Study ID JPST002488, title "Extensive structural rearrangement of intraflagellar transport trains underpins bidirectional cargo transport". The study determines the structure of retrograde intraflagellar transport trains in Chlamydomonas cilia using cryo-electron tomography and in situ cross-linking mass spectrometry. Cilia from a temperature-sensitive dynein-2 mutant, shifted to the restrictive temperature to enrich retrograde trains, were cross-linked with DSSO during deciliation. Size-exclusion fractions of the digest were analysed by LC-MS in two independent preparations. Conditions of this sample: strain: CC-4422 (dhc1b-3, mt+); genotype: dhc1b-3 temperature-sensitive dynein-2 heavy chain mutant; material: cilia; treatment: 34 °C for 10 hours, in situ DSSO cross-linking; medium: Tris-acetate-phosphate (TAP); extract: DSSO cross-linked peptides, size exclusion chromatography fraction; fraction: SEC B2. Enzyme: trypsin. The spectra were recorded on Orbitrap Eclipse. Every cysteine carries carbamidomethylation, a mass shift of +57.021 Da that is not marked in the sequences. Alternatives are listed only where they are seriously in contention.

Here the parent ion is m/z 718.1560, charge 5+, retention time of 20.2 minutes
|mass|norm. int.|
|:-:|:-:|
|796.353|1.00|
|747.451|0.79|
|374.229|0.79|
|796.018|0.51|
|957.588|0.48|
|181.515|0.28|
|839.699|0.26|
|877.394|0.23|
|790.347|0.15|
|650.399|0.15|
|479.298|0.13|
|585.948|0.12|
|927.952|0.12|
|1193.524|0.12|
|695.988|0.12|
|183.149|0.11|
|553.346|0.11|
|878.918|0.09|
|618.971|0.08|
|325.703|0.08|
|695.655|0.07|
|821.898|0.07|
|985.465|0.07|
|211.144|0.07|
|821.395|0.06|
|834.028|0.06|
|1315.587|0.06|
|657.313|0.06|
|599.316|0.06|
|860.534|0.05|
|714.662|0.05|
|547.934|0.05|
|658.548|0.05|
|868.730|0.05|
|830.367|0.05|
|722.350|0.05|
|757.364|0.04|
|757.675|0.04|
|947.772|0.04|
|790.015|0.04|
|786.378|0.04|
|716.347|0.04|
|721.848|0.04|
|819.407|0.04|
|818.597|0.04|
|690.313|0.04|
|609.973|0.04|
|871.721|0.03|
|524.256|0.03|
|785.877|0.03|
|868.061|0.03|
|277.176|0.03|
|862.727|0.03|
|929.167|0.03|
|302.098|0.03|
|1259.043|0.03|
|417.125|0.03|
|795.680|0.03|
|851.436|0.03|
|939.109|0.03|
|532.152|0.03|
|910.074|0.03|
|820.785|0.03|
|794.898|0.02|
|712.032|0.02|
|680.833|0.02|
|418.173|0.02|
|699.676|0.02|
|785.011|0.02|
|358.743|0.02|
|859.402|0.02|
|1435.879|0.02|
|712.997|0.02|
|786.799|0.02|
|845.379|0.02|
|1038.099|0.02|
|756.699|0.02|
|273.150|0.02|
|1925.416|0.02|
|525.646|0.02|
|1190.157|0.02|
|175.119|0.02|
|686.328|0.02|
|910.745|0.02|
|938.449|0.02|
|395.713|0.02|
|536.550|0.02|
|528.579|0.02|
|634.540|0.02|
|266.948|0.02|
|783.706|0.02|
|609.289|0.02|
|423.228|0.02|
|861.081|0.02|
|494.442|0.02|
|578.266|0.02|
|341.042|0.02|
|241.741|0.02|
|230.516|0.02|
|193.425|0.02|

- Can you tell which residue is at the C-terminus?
  Residue: arginine (R).

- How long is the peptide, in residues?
  Its length is 37 residues.

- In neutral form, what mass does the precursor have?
  Subtract 1.00728 from the m/z and multiply the result by 5: 3585.744 Da.

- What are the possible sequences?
  VRVEDGAGGAAHGHGAAGANVDDGEDMLPLPPPPALR
Confidence in the match: very strong, 99%
Other candidates: -

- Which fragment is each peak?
  796.35: b26+++ isotope, 747.45: y7, 374.23: y7++, 796.02: b26+++, 957.59: y9, 839.70: b27+++, 877.39: b28+++, 650.40: y6, 479.30: y9++, 585.95: b20+++, 927.95: b21++, 1193.52: b26++, 695.99: b23+++ isotope, 183.15: internal LP-CO, 553.35: y5, 618.97: b21+++, 325.70: y6++, 695.66: b23+++, 821.90: b19++ isotope, 985.47: b22++, 211.14: internal LP, 821.40: b19++, 1315.59: b28++, 657.31: b22+++, 599.32: b5, 860.53: y8, 714.66: b24+++, 547.93: b19+++, 722.35: b16++ isotope, 757.36: b17++, 757.68: b25+++, 786.38: b18++ isotope, 721.85: b16++, 524.26: b18+++, 785.88: b18++, 277.18: y5++, 302.10: internal EDG, 1259.04: b27++, 417.13: internal DDGE, 175.12: y1, 686.33: b15++

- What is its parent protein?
  C-type lectin domain-containing protein (CHLRE_06g309951v5, A0A2K3DRP3), residues 7093 to 7129.

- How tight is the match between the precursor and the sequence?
  Calculation gives m/z 718.1549, hence an error of +1.5 ppm.